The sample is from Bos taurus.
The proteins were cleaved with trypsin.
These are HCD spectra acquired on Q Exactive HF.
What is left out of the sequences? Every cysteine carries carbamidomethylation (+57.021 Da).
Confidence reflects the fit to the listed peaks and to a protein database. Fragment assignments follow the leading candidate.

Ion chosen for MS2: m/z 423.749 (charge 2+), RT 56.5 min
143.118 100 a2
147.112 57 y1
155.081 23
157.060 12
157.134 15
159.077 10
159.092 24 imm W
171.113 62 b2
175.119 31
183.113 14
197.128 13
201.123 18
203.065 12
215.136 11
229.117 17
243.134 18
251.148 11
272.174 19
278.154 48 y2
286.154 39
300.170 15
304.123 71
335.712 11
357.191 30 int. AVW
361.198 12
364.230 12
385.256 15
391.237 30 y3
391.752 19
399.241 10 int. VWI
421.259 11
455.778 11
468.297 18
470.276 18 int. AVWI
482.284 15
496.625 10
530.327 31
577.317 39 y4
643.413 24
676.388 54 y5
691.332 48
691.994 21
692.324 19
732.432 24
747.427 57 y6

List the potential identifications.
VAVWIMK
Match probability: 0.99

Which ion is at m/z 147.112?
mz=147.112; ion=y1; description=the last residue (K), charge 1+

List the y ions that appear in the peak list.
y1, y2, y3, y4, y5 and y6.

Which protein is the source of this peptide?
Dickkopf like acrosomal protein 1 (DKKL1, A0A3Q1MP85), residues 218 to 224.